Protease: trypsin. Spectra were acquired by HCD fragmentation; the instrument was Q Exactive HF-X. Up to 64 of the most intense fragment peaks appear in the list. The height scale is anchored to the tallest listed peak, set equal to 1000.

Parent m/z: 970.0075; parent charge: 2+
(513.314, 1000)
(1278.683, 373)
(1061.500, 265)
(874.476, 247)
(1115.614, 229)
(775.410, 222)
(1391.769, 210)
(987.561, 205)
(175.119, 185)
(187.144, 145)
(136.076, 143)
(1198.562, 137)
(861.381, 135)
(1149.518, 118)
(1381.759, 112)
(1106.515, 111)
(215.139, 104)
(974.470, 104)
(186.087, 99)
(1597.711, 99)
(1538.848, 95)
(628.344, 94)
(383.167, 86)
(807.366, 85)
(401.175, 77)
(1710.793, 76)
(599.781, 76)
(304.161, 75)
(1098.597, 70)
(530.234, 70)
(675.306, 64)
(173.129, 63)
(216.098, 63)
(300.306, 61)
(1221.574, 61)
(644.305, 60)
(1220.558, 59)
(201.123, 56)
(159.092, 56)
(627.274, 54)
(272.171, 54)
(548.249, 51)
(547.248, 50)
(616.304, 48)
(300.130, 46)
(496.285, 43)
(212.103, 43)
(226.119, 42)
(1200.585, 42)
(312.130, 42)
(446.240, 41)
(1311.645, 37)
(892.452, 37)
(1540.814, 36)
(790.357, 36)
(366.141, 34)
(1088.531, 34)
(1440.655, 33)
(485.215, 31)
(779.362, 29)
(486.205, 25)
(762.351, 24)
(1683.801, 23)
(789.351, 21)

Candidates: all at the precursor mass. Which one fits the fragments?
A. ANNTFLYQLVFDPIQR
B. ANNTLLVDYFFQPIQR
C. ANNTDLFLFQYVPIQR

It is A, ANNTFLYQLVFDPIQR. Totals of matched b and y ions: 14 for A, 6 for B and 6 for C.

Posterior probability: 99%
Peak labels:
| m/z | ion |
|---|---|
| 175.119 | y1 +R |
| 513.314 | y4 +PIQ |
| 628.344 | y5 +D |
| 775.410 | y6 +F |
| 874.476 | y7 +V |
| 987.561 | y8 +L |
| 1115.614 | y9 +Q |
| 1278.683 | y10 +Y |
| 1391.769 | y11 +L |
| 1538.848 | y12 +F |
| 186.087 | b2 +AN |
| 300.130 | b3 +N |
| 401.175 | b4 +T |
| 548.249 | b5 +F |
| 496.285 | y4-NH3 |
| 1098.597 | y9-NH3 |
| 383.167 | b4-H2O |
| 530.234 | b5-H2O |
| 644.305 | b6-NH3 |
| 807.366 | b7-NH3 |
| 216.098 | int. NT |
| 136.076 | Imm-Y |